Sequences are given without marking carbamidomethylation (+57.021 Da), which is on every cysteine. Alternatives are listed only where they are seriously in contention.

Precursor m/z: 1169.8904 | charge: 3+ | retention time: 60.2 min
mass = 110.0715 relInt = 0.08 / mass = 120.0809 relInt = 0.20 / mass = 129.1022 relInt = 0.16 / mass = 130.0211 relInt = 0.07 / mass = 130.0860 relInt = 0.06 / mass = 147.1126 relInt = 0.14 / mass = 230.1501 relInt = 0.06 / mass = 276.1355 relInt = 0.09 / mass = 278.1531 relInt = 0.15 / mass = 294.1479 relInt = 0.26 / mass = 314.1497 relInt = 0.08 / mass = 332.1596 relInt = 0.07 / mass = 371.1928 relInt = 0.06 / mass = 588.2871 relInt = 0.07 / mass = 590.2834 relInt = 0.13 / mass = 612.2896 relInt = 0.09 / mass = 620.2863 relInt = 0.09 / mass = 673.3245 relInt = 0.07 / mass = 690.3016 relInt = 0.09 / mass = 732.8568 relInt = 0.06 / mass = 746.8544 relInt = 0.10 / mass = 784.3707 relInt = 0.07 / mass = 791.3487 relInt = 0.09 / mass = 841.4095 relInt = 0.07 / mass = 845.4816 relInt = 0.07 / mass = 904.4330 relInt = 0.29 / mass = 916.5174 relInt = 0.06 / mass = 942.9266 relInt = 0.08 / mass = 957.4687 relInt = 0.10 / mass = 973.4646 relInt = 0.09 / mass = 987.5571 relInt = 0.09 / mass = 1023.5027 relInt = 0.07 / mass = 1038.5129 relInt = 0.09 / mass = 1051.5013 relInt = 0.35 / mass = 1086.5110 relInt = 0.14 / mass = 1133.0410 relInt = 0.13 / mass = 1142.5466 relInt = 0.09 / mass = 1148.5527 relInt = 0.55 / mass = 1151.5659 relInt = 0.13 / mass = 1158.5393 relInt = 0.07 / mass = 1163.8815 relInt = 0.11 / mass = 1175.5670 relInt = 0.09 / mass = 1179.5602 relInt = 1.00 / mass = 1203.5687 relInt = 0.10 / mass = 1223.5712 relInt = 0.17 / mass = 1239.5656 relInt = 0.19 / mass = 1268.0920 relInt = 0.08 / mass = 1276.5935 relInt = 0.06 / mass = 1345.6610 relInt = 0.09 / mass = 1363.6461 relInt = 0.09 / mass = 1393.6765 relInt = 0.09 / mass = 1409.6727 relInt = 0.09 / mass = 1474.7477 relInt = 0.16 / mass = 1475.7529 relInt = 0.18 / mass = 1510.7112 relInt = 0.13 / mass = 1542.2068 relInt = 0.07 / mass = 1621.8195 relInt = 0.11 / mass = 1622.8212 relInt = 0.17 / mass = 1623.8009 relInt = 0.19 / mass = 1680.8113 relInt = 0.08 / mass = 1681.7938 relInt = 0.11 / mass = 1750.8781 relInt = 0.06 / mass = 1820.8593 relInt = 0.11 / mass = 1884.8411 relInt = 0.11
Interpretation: FRCPETLFQPSFIGM(+15.99)ESAGIHETTYNSIMK [tentative]; FRCPETLFQPSFIGMESAGIHETTYNSIM(+15.99)K [tentative]
Too few site-determining ions to place the modification firmly.
Measured neutral mass: 3506.649 Da
Interpreted peaks (top candidate):
mass = 110.0715 relInt = 0.08 id = immonium H / mass = 120.0809 relInt = 0.20 id = immonium F / mass = 129.1022 relInt = 0.16 id = y1-18 / mass = 130.0211 relInt = 0.07 id = none / mass = 130.0860 relInt = 0.06 id = y1-17 / mass = 147.1126 relInt = 0.14 id = y1 / mass = 230.1501 relInt = 0.06 id = none / mass = 276.1355 relInt = 0.09 id = internal-FQ / mass = 278.1531 relInt = 0.15 id = y2 / mass = 294.1479 relInt = 0.26 id = none / mass = 314.1497 relInt = 0.08 id = internal-PSF-18 / mass = 332.1596 relInt = 0.07 id = internal-PSF / mass = 371.1928 relInt = 0.06 id = none / mass = 588.2871 relInt = 0.07 id = none / mass = 590.2834 relInt = 0.13 id = b9^2 / mass = 612.2896 relInt = 0.09 id = y10^2 / mass = 620.2863 relInt = 0.09 id = none / mass = 673.3245 relInt = 0.07 id = b11-18^2 / mass = 690.3016 relInt = 0.09 id = b5 / mass = 732.8568 relInt = 0.06 id = y13^2 / mass = 746.8544 relInt = 0.10 id = b12-18^2 / mass = 784.3707 relInt = 0.07 id = none / mass = 791.3487 relInt = 0.09 id = b6 / mass = 841.4095 relInt = 0.07 id = none / mass = 845.4816 relInt = 0.07 id = none / mass = 904.4330 relInt = 0.29 id = b7 / mass = 916.5174 relInt = 0.06 id = none / mass = 942.9266 relInt = 0.08 id = y17^2 / mass = 957.4687 relInt = 0.10 id = y8 / mass = 973.4646 relInt = 0.09 id = none / mass = 987.5571 relInt = 0.09 id = none / mass = 1023.5027 relInt = 0.07 id = a8 / mass = 1038.5129 relInt = 0.09 id = none / mass = 1051.5013 relInt = 0.35 id = b8 / mass = 1086.5110 relInt = 0.14 id = y9 / mass = 1133.0410 relInt = 0.13 id = none / mass = 1142.5466 relInt = 0.09 id = none / mass = 1148.5527 relInt = 0.55 id = precursor-64^3 / mass = 1151.5659 relInt = 0.13 id = a9 / mass = 1158.5393 relInt = 0.07 id = none / mass = 1163.8815 relInt = 0.11 id = precursor-18^3 / mass = 1175.5670 relInt = 0.09 id = none / mass = 1179.5602 relInt = 1.00 id = b9 / mass = 1203.5687 relInt = 0.10 id = none / mass = 1223.5712 relInt = 0.17 id = y10 / mass = 1239.5656 relInt = 0.19 id = none / mass = 1268.0920 relInt = 0.08 id = none / mass = 1276.5935 relInt = 0.06 id = none / mass = 1345.6610 relInt = 0.09 id = none / mass = 1363.6461 relInt = 0.09 id = b11 / mass = 1393.6765 relInt = 0.09 id = y12 / mass = 1409.6727 relInt = 0.09 id = y25^2 / mass = 1474.7477 relInt = 0.16 id = none / mass = 1475.7529 relInt = 0.18 id = none / mass = 1510.7112 relInt = 0.13 id = b12 / mass = 1542.2068 relInt = 0.07 id = none / mass = 1621.8195 relInt = 0.11 id = none / mass = 1622.8212 relInt = 0.17 id = none / mass = 1623.8009 relInt = 0.19 id = b13 / mass = 1680.8113 relInt = 0.08 id = b14 / mass = 1681.7938 relInt = 0.11 id = none / mass = 1750.8781 relInt = 0.06 id = none / mass = 1820.8593 relInt = 0.11 id = none / mass = 1884.8411 relInt = 0.11 id = y17

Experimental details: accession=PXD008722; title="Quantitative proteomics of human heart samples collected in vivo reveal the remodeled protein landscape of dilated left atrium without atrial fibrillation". Sample: Homo sapiens. Sample conditions: material: right atrium biopsy; clinical group: mitral valve regurgitation; fraction: 5. For digestion, trypsin was used. Spectra were recorded on Q Exactive using HCD fragmentation.